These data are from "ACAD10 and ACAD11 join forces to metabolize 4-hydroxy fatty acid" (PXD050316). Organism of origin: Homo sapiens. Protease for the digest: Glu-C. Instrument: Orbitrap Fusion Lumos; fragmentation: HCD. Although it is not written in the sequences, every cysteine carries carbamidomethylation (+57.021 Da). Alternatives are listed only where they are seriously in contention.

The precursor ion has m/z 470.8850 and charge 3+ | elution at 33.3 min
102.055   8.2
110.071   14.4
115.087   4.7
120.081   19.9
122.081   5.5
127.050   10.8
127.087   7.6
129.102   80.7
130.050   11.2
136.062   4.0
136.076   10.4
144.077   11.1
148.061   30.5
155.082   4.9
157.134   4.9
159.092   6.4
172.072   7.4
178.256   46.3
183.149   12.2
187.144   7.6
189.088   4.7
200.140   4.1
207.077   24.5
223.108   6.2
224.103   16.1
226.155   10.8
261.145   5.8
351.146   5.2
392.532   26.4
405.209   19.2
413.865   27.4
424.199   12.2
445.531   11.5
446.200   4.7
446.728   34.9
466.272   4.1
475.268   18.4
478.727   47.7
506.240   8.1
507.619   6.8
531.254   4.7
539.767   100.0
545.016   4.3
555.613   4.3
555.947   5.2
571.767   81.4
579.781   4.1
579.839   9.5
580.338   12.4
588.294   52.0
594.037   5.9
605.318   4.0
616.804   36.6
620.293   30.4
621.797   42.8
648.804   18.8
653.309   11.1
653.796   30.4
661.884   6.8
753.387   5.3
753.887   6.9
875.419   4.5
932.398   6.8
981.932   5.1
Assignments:
148.06 → y1
506.24 → y4
653.31 → y5
405.21 → y6 2+
478.73 → y7 2+
571.77 → y8 2+
620.29 → y9 2+
413.87 → y9 3+
648.80 → y10 2+
172.07 → b2
130.05 → y1-H2O
446.73 → y7-CH4SO 2+
539.77 → y8-CH4SO 2+
588.29 → y9-CH4SO 2+
616.80 → y10-CH4SO 2+
144.08 → a2
102.06 → imm(E)
120.08 → imm(F)
159.09 → imm(W)
Proposed peptide: NGPWM[Oxidation]RFMRAE
Confidence in the match: 99%
Modifications: oxidation on M5
Molecular formula: C61H91N19O16S2
Monoisotopic mass: 1409.6333 Da
Precursor error: -0.1 ppm
Matched intensity: 51%
Bonds covered: 8 of 10
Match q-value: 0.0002
Residues whose order the peaks leave open: M8-A10